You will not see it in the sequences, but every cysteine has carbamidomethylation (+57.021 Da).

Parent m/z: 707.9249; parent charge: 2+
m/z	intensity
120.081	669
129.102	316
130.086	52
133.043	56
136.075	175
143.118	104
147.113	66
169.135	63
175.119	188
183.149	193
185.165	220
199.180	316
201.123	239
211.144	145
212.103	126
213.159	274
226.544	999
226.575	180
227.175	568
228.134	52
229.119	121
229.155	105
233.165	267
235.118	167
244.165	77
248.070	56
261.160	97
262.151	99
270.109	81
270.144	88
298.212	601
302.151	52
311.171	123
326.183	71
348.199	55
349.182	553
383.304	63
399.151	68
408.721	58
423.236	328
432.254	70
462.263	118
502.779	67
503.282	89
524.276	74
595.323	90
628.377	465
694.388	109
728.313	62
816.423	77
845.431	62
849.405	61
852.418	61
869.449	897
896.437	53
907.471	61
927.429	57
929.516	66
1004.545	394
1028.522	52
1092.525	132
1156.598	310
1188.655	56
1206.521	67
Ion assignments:
m/z 326.18: y3 +HIG
m/z 423.24: y4 +P
m/z 524.28: y5 +T
m/z 595.32: y6 +A
m/z 694.39: y7 +V
m/z 1004.55: y10 +PNV
m/z 502.78: y10++
m/z 1188.66: y12 +AL
m/z 227.18: b2 +LL
m/z 298.21: b3 +A
m/z 199.18: a2
m/z 270.14: internal ATP
m/z 311.17: internal PNV
Peptide: LLALPNVVATPHIG
Match probability: 0.99
Modified residues: none; Chemical formula: C66H111N17O17; Precursor error: +0.6 ppm; Share of listed intensity explained: 25%; Protein match: Phosphoglycerate dehydrogenase-like oxidoreductase (Ferpe_0341, H9UAD9); Residues: 266-279; Protein's organism: Fervidobacterium pennivorans; Measured neutral mass: 1413.835 Da; Termini: one end was not made by the enzyme; Residues whose order the peaks leave open: P5-V7, H12-G14

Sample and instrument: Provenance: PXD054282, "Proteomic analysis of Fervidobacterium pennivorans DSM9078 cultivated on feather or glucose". Species of origin: Fervidobacterium pennivorans DSM 9078. The sample: strain: DSM 9078; genome: CP003260. Proteins were digested with trypsin. For these measurements the instrument was Orbitrap Exploris 480.